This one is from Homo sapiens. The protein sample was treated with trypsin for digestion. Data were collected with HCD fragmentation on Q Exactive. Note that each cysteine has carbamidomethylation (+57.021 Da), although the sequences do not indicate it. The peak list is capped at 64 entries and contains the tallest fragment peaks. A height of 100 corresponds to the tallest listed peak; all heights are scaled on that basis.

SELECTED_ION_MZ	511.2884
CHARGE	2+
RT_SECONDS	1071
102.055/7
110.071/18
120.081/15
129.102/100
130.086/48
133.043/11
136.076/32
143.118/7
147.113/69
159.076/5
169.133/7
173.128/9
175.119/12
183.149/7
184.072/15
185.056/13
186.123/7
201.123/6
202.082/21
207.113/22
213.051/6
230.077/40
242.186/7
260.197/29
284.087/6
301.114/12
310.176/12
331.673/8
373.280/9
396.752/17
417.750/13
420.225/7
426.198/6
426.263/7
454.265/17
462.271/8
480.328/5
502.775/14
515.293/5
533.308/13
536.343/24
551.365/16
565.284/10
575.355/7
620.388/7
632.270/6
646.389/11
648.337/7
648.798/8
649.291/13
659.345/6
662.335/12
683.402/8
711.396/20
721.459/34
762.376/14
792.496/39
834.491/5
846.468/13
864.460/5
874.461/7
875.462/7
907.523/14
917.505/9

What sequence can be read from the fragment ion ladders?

In neutral form, the 2+ precursor at m/z 511.2884 has a mass of 1020.562 Da.

y series read C-terminus first; origin at water plus a proton (19.018):
y1 147.113: +128.095 = K
y2 260.197: +113.084 = L/I
y3 373.280: +113.083 = L/I
y4 536.343: +163.063 = Y
y6 721.459: +185.116 = possibly G + K (order not shown)
y7 792.496: +71.037 = A
y8 907.523: +115.027 = D
Remainder from the last y ion to MH+: 114.05 = N

Take a proton (1.007) as the start and read the b series from the N-terminus:
b2 230.077: +229.070 = possibly D + N (order not shown)
b3 301.114: +71.037 = A
b? 649.291: +348.177 = unidentified residues
b? 762.376: +113.085 = L/I
b? 875.462: +113.086 = L/I
Taking water and the last b ion from MH+ leaves 128.10 = K

Sequence with mass gaps: NDA<gap 185.116>YLLK. Each L may be isoleucine.

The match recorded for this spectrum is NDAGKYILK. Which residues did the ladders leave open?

The gap of 185.116 is GK, calculated 185.116.
Total: 1020.560 Da calculated, 1020.562 Da from the precursor.

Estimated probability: 99%
What each peak is: 129.102 y1-H2O, 130.086 y1-NH3, 136.076 Y immonium, 147.113 y1, 186.123 internal GK, 202.082 a2, 213.051 b2-NH3, 230.077 b2, 242.186 y2-H2O, 260.197 y2, 284.087 b3-NH3, 301.114 b3, 373.280 y3, 396.752 y7++, 420.225 internal AGKY, 454.265 y8++, 462.271 internal GKYI, 502.775 precursor-NH3++, 536.343 y4, 632.270 b6-NH3, 649.291 b6, 721.459 y6, 762.376 b7, 792.496 y7, 875.462 b8, 907.523 y8